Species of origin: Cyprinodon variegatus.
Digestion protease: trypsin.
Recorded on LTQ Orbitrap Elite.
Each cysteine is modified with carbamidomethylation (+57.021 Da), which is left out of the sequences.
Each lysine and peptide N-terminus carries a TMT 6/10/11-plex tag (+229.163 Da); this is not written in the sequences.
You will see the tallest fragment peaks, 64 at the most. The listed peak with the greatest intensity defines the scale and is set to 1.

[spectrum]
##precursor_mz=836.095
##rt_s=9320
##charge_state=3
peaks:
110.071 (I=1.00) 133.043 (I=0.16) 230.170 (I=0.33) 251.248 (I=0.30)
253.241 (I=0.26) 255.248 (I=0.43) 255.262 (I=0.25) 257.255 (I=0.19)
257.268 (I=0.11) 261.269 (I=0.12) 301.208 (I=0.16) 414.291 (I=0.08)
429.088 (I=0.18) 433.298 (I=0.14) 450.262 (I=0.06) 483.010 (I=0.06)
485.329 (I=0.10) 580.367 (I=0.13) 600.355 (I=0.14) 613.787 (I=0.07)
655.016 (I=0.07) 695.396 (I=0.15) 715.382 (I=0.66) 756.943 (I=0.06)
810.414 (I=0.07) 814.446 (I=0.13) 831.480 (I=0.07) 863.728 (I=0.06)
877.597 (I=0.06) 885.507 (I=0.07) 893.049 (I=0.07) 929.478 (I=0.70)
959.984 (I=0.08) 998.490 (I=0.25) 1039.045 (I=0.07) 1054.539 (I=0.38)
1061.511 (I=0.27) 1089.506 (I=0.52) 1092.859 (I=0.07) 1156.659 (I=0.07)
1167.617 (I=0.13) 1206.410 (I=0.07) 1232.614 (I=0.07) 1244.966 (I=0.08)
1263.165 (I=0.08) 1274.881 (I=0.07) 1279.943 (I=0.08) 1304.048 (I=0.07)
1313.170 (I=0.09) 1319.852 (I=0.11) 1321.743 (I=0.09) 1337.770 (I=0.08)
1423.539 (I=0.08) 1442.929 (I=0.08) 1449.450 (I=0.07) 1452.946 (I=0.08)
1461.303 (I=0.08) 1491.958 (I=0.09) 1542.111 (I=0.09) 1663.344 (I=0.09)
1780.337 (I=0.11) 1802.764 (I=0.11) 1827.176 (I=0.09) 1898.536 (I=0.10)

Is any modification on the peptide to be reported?
No, none to report.

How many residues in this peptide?
Residue count: 18.

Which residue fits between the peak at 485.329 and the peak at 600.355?
Subtraction gives 115.026, which matches the residue mass of aspartate (D) (115.027).

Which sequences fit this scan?
ALADDVDCHIIPFDDFGK
Confidence in the match: near certain

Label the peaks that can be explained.
110.071 -> imm H, 929.478 -> b7+, 715.382 -> b5+, 1089.506 -> b8+, 1054.539 -> y7+, 230.170 -> whole tag, 1061.511 -> a8+, 301.208 -> b1+, 133.043 -> imm C(cam), 695.396 -> y4+, 600.355 -> b4+, 433.298 -> y2+, 814.446 -> b6+, 580.367 -> y3+, 1167.617 -> y8+, 485.329 -> b3+, 414.291 -> b2+, 613.787 -> b9++, 810.414 -> y5+

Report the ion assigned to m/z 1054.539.
At m/z 1054.539: y7+, corresponding to the last 7 residues (PFDDFGK), charge 1+.

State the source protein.
carnitine O-palmitoyltransferase (A0A3Q2D2D2), residues 538 to 555.